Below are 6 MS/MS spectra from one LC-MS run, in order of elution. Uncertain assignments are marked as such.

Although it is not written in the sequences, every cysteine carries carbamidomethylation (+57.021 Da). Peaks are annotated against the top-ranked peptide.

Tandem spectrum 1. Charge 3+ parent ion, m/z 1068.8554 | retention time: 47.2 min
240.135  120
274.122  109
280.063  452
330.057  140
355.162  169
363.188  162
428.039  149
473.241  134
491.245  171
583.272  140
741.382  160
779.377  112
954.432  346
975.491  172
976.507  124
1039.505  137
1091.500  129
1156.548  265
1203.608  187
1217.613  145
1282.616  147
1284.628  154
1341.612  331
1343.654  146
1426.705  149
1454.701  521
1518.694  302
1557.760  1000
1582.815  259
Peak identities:
  363.188 y3
  491.245 y4
  741.382 y6
  975.491 y8
  1203.608 y10
  1557.760 y14
  779.377 y14++
  274.122 b2
  1091.500 b9
  1518.694 b13
  473.241 y4-H2O
  1156.548 b10-CH4SO
  1454.701 b13-CH4SO
  240.135 internal-PAA
  355.162 internal-PAAD
  583.272 internal-PAADLD
Candidate: ICSM[Oxidation]LRQGEEQGLKPAADLDFSHIQSEK via the M+1 peak (prob. 0.90)
Modified residues: oxidation on M4; Precursor neutral mass: 3203.544 Da (M+1 peak)

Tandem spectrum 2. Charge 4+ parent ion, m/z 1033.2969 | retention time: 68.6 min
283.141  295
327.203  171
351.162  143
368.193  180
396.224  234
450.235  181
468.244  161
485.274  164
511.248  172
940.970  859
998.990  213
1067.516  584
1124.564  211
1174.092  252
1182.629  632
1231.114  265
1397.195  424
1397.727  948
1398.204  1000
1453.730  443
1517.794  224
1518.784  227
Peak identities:
  1124.564 y10
  1453.730 y13
  940.970 y17++
  1174.092 y21++
  1397.195 y25++
  1517.794 y27++
  327.203 b3
  485.274 b5
  396.224 b4-H2O
  468.244 b5-NH3
  283.141 internal-PAN
  511.248 internal-PANID
Candidate: VNLSAVPANIDKISFVITIHDAEARSQNFGQVSNAFVR via the M+2 peak (prob. 0.45) or VNLSAVPAN[Deamidated]IDKISFVITIHDAEARSQNFGQVSNAFVR via the M+1 peak (prob. 0.10)
Precursor neutral mass: 4129.158 Da (M+2 peak)

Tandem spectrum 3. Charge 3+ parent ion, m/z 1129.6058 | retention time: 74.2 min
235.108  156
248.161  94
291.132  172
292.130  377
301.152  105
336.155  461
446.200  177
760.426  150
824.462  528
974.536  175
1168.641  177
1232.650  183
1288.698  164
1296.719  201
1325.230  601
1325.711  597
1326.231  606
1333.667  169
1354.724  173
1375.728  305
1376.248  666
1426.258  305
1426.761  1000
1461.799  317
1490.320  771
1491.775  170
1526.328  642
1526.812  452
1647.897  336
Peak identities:
  248.161 y2
  1647.897 y14
  824.462 y14++
  1168.641 y20++
  1296.719 y22++
  1325.230 y23++
  1375.728 y24++
  1426.258 y25++
  1461.799 y26++
  1490.320 y27++
  336.155 b3
  446.200 b5-H2O
  235.108 internal-AY
  292.130 internal-YAG
  301.152 internal-AGAT
  1426.761 y25++ isotope
Candidate: TAYAGATTGQQLLYALDEQVRRYEVAGLVTK via the M+1 peak (prob. 0.85)
Modified residues: none; Precursor neutral mass: 3385.796 Da (M+1 peak)

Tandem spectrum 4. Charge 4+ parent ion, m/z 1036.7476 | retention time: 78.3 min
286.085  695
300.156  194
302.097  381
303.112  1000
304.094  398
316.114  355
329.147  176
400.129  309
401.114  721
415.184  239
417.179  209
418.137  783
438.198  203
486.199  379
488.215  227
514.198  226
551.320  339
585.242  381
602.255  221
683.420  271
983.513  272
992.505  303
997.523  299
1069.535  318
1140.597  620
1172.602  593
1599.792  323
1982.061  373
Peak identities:
  551.320 y5
  1599.792 y28++
  303.112 b3
  418.137 b4
  602.255 b6
  286.085 b3-NH3
  400.129 b4-H2O
  401.114 b4-NH3
  514.198 b5-NH3
  585.242 b6-NH3
  300.156 internal-DLA
  302.097 internal-GDE
  304.094 internal-GMD
  316.114 internal-ADE
  415.184 internal-DLAD
  417.179 internal-GMDL
Candidate: NGMDLADEVGDETTGDMLLAIHQNIEKHNWMLKAYLG via the M+1 peak (prob. 0.30) or NGMDLADEVGDETTGDMLLAIHQN[Deamidated]IEKHNWMLKAYLG (prob. 0.15) or NGMDLADEVGDETTGDMLLAIHQNIEKHN[Deamidated]WMLKAYLG (prob. 0.10)
Precursor neutral mass: 4142.961 Da (M+1 peak)

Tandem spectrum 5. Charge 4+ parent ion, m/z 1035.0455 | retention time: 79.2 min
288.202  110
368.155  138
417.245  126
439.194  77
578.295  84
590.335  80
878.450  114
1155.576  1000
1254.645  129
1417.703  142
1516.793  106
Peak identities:
  288.202 y2
  417.245 y3
  1155.576 y9
  578.295 y9++
  1254.645 y10
  1417.703 y11
  1516.793 y12
  368.155 b3-H2O
  439.194 b4-H2O
Candidate: EQQAELSILHVGREAVVTTSSLTGIVYVPEHFIDEIR via the M+1 peak (prob. 0.60)
Precursor neutral mass: 4136.153 Da (M+1 peak)

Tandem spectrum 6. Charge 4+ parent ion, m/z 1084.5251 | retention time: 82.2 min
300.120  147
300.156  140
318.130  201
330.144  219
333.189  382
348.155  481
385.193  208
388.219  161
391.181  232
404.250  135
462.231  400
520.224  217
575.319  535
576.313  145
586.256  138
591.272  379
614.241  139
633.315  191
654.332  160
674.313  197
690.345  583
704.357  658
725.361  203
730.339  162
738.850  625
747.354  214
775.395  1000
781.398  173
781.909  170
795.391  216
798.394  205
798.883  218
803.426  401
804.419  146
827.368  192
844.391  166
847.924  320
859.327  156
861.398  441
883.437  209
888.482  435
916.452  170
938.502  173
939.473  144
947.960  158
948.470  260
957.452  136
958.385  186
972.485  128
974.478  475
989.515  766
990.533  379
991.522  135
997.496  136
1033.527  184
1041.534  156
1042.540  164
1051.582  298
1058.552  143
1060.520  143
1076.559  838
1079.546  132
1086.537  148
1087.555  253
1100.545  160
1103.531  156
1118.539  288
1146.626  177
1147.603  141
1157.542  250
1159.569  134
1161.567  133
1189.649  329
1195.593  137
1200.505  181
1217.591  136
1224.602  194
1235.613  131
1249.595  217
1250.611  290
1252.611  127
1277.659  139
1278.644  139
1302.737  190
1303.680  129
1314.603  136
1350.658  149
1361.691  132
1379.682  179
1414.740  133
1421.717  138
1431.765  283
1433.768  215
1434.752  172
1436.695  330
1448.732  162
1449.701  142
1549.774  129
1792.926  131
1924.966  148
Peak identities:
  404.250 y4
  575.319 y6
  690.345 y7
  803.426 y8
  989.515 y9
  1118.539 y10
  1249.595 y11
  1350.658 y12
  972.485 y9-NH3
  1100.545 y10-H2O
  348.155 b3-H2O
  1079.546 p-H2O++++
Candidate: YTTIQNWANNVYNLVTKRTVCEENATMEWIDGNIGSK via the M+2 peak (prob. 0.45)
Precursor neutral mass: 4334.071 Da (M+2 peak)

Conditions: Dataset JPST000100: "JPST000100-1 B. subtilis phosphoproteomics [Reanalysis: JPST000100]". Source organism: Bacillus subtilis. Experimental condition: extract: phosphopeptide enrichment. The peptides result from digestion with trypsin. Source instrument: TripleTOF 5600.